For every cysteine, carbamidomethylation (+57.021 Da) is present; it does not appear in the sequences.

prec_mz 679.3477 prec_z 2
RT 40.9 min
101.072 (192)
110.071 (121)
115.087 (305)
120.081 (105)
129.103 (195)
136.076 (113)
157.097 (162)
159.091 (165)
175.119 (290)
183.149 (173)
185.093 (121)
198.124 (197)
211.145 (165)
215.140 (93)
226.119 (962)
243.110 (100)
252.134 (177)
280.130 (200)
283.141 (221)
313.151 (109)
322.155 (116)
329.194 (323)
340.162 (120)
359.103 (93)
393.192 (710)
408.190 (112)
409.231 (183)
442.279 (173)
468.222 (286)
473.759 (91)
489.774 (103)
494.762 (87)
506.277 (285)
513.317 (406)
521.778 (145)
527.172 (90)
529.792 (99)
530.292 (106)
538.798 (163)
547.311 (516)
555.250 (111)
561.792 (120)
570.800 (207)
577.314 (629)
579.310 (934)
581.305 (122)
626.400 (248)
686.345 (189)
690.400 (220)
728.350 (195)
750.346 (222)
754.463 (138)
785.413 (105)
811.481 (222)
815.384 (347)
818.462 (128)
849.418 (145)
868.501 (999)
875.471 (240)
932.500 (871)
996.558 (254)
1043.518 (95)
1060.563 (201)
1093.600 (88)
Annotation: 868.501 is y9-64; 579.310 is y11(2+); 932.500 is y9; 393.192 is y3; 577.314 is y5; 547.311 is y11-64(2+); 513.317 is y5-64; 329.194 is y3-64; 175.119 is y1; 468.222 is PQGGQ internal; 506.277 is y4; 996.558 is y10-64; 626.400 is y6-64; 875.471 is y8; 811.481 is y8-64; 283.141 is PQG internal; 690.400 is y6; 570.800 is y11-17(2+); 1060.563 is y10; 280.130 is b3-18; 101.072 is Imm-Q; 442.279 is y4-64; 754.463 is y7-64; 818.462 is y7; 581.305 is PQGGQI internal; 340.162 is PQGG internal; 322.155 is y2; 408.190 is b4-18; 313.151 is SPQ internal; 243.110 is QGG internal
Top candidate: (+42.01)-ASPQGGQIAIAM(+15.99)R (99%)
Modifications: acetylation on the N-terminus and oxidation on M12 | Calculated mass: 1356.6820 Da | Precursor error: -0.8 ppm | Bonds covered: 11 of 12 | From protein: Polycomb group RING finger protein 1 (PCGF1, Q9BSM1) | Location: 2-14 | Taxon: Homo sapiens | Precursor neutral mass: 1356.681 Da

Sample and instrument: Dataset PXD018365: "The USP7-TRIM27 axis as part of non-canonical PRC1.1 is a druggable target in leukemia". This one is from Homo sapiens. Sample conditions: strain: K562; genotype: expressing GFP-RING1B; treatment: vehicle (DMSO); extract: GFP-Trap pull-down. enzyme=trypsin. Spectra from Q Exactive, fragmentation method HCD.